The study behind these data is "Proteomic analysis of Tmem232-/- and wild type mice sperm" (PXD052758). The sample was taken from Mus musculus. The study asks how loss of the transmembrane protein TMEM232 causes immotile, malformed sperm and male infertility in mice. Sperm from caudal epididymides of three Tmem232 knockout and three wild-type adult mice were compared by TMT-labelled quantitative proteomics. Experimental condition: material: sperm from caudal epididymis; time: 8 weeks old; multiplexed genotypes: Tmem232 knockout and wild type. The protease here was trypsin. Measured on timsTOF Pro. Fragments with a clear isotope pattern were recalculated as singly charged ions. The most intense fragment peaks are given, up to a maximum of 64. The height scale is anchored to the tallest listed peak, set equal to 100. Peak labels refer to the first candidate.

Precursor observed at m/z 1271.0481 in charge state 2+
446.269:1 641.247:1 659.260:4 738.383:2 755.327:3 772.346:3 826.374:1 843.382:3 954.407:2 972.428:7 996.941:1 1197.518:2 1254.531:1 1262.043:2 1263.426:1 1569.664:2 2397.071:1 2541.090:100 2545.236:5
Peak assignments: 446.27 is y4; 738.38 is y6 +YE; 1569.66 is y13; 659.26 is b6; 772.35 is b7 +I; 843.38 is b8 +A; 972.43 is b9 +E; 1254.53 is y10-H2O; 996.94 is y17-H2O++; 1197.52 is y21-H2O++; 641.25 is b6-H2O; 755.33 is b7-NH3; 954.41 is b9-H2O; 1262.04 is p-H2O++; 2541.09 is p
Best hit: EGENTQIAEPEAC[Carbamidomethyl]DQMYESLAR
Reliability: 0.90
Modified residues: carbamidomethylation on C13; Explained intensity: 94%; Bonds covered: 6 of 21; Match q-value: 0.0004; Source protein: Ubiquinol-cytochrome c reductase complex assembly factor 2 (Uqcc2, Q9CQY6); Organism: Mus musculus; Measured neutral mass: 2540.082 Da